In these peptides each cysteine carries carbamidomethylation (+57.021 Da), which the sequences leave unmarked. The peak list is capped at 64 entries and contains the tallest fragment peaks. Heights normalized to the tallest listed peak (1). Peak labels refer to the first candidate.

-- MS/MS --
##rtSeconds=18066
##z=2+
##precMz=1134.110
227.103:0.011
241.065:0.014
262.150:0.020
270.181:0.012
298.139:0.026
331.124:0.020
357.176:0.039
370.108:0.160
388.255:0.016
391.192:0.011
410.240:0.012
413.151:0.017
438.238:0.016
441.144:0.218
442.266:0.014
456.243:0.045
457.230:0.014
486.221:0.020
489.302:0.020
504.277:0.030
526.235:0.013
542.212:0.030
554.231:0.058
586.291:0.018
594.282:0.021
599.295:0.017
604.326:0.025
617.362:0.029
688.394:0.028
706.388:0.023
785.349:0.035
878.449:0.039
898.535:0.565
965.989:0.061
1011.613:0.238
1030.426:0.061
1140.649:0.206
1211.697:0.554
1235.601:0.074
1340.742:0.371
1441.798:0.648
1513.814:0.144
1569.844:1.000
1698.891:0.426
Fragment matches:
y2	262.150
y3	391.192
y4	504.277
y5	617.362
y6	688.394
y8	898.535
y9	1011.613
y10	1140.649
y11	1211.697
y12	1340.742
y13	1441.798
y15	1569.844
y16	1698.891
b3	270.181
b5	456.243
b5-18	438.238
LGAD internal	357.176
Best candidate: VLGADLEGATEAELPLALLESR
Assignment confidence: 99%
Alternatives: none close
Matched intensity: 78%
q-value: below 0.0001
Protein match: Putative transmembrane protein (BN1205_014290, A0A125YJ25)
Species: Toxoplasma gondii
Neutral mass: 2266.205 Da

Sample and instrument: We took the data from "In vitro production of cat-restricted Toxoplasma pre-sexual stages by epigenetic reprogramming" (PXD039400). The study covers Homo sapiens and Toxoplasma gondii RH. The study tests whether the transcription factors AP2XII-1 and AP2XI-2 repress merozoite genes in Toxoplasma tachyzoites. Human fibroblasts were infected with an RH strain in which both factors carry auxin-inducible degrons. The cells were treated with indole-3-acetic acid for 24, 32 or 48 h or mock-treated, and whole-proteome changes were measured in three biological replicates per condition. Conditions of this sample: strain: RH AP2XII-1 mAID / AP2XI-2 mAID; material: infected human foreskin fibroblast cells; genotype: AP2XII-1 and AP2XI-2 conditional double knockdown (auxin-inducible degron); treatment: indole-3-acetic acid (AP2 depletion); time: 48 h; medium: DMEM with 10% fetal bovine serum. The protease here was trypsin. Measured on Q Exactive HF.